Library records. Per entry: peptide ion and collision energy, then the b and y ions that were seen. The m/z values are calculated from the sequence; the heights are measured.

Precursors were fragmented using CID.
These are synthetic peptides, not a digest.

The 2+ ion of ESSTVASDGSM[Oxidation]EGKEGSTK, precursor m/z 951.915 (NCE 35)
-----
[335.193, 2] <y3>
[392.214, 6] <y4>
[405.162, 4] <b4>
[504.230, 4] <b5>
[521.257, 19] <y5>
[563.756, 8] <y11²⁺>
[649.352, 6] <y6>
[662.299, 2] <b7>
[664.785, 2] <y13²⁺>
[700.304, 17] <y14²⁺>
[706.373, 17] <y7>
[756.312, 4] <b15²⁺>
[777.326, 23] <b8>
[800.362, 12] <y16²⁺>
[834.348, 8] <b9>
[835.416, 17] <y8>
[843.878, 17] <y17²⁺>
[878.863, 6] <b18²⁺>
[887.394, 21] <y18²⁺>
[921.380, 29] <b10>
[982.451, 6] <y9>
[1068.415, 2] <b11>
[1069.483, 8] <y10>
[1126.505, 100] <y11>
[1241.531, 23] <y12>
[1254.479, 4] <b13>
[1328.563, 92] <y13>
[1382.574, 10] <b14>
[1399.601, 77] <y14>
[1498.669, 6] <y15>
[1511.617, 21] <b15>
[1568.638, 4] <b16>
[1599.717, 4] <y16>
-----

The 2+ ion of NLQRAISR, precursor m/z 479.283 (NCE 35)
-----
[175.119, 67] <y1>
[228.134, 21] <b2>
[256.651, 4] <b4²⁺>
[262.151, 38] <y2>
[301.690, 8] <y5²⁺>
[348.711, 29] <b6²⁺>
[356.193, 25] <b3>
[365.720, 50] <y6²⁺>
[375.235, 33] <y3>
[392.227, 21] <b7²⁺>
[422.262, 50] <y7²⁺>
[446.272, 96] <y4>
[512.294, 29] <b4>
[583.331, 25] <b5>
[602.373, 12] <y5>
[696.415, 100] <b6>
[730.432, 12] <y6>
[783.447, 88] <b7>
-----

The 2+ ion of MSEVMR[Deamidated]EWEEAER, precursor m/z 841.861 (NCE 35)
-----
[304.162, 15] <y2>
[348.122, 14] <b3>
[375.199, 21] <y3>
[447.191, 20] <b4>
[504.241, 40] <y4>
[553.249, 1] <y8²⁺>
[578.231, 25] <b5>
[618.769, 1] <y9²⁺>
[633.284, 53] <y5>
[654.765, 1] <b10²⁺>
[690.284, 1] <b11²⁺>
[732.825, 7] <y11²⁺>
[735.316, 13] <b6>
[754.805, 1] <b12²⁺>
[776.341, 6] <y12²⁺>
[819.363, 93] <y6>
[864.359, 8] <b7>
[948.406, 100] <y7>
[1050.438, 17] <b8>
[1105.491, 47] <y8>
[1179.481, 20] <b9>
[1236.531, 50] <y9>
[1308.524, 12] <b10>
[1335.600, 15] <y10>
[1379.561, 12] <b11>
[1464.642, 1] <y11>
[1508.603, 19] <b12>
-----

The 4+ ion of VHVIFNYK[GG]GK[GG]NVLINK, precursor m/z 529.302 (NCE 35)
-----
[187.624, 1] <y3²⁺>
[237.135, 20] <b2>
[244.166, 6] <y4²⁺>
[261.156, 14] <y2>
[293.700, 1] <y5²⁺>
[298.681, 2] <b5²⁺>
[336.203, 15] <b3>
[350.721, 4] <y6²⁺>
[355.703, 5] <b6²⁺>
[372.538, 1] <b8³⁺>
[374.240, 55] <y3>
[414.582, 19] <y9³⁺>
[437.235, 12] <b7²⁺>
[449.287, 20] <b4>
[468.937, 25] <y10³⁺>
[471.790, 7] <y7²⁺>
[472.258, 17] <b10³⁺>
[487.324, 100] <y4>
[500.301, 52] <y8²⁺>
[506.951, 11] <y11³⁺>
[510.272, 22] <b11³⁺>
[543.295, 12] <b12³⁺>
[555.974, 6] <y12³⁺>
[558.303, 33] <b8²⁺>
[580.990, 15] <b13³⁺>
[586.392, 19] <y5>
[593.669, 13] <y13³⁺>
[596.355, 20] <b5>
[618.684, 2] <b14³⁺>
[621.370, 53] <y9²⁺>
[626.691, 29] <y14³⁺>
[656.699, 5] <b15³⁺>
[672.378, 9] <y15³⁺>
[700.435, 19] <y6>
[702.902, 15] <y10²⁺>
[707.883, 19] <b10²⁺>
[710.398, 39] <b6>
[759.923, 15] <y11²⁺>
[764.905, 10] <b11²⁺>
[814.439, 5] <b12²⁺>
[833.457, 18] <y12²⁺>
[870.981, 5] <b13²⁺>
[873.462, 14] <b7>
[927.523, 3] <b14²⁺>
[942.573, 1] <y7>
-----

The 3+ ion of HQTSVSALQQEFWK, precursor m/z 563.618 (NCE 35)
-----
[240.634, 1] <y3²⁺>
[320.656, 2] <b6²⁺>
[333.192, 27] <y2>
[356.175, 18] <b7²⁺>
[367.172, 1] <b3>
[369.184, 7] <y5²⁺>
[412.717, 76] <b8²⁺>
[433.214, 19] <y6²⁺>
[454.204, 2] <b4>
[476.746, 14] <b9²⁺>
[480.261, 24] <y3>
[489.756, 25] <y7²⁺>
[525.274, 10] <y8²⁺>
[540.775, 17] <b10²⁺>
[553.273, 11] <b5>
[605.297, 22] <b11²⁺>
[609.303, 34] <y4>
[640.305, 10] <b6>
[661.841, 1] <y11²⁺>
[678.831, 26] <b12²⁺>
[711.342, 79] <b7>
[712.364, 20] <y12²⁺>
[737.362, 58] <y5>
[771.870, 100] <b13²⁺>
[824.426, 19] <b8>
[865.420, 66] <y6>
[952.485, 7] <b9>
[978.504, 7] <y7>
[1049.542, 1] <y8>
-----

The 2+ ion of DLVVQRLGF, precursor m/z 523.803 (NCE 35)
-----
[166.086, 7] <y1>
[223.108, 17] <y2>
[229.118, 41] <b2>
[328.187, 56] <b3>
[336.192, 9] <y3>
[356.211, 1] <b6²⁺>
[360.214, 12] <y6²⁺>
[409.748, 33] <y7²⁺>
[412.753, 3] <b7²⁺>
[427.255, 28] <b4>
[441.264, 9] <b8²⁺>
[466.290, 2] <y8²⁺>
[492.293, 25] <y4>
[555.314, 6] <b5>
[620.352, 52] <y5>
[711.415, 14] <b6>
[719.420, 100] <y6>
[818.488, 30] <y7>
[824.499, 30] <b7>
[881.520, 13] <b8>
-----

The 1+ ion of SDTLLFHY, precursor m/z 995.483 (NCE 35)
-----
[319.140, 15] <y2>
[417.198, 2] <b4>
[466.208, 17] <y3>
[530.282, 8] <b5>
[579.293, 7] <y4>
[677.350, 8] <b6>
[692.377, 3] <y5>
[793.424, 30] <y6>
[814.409, 100] <b7>
-----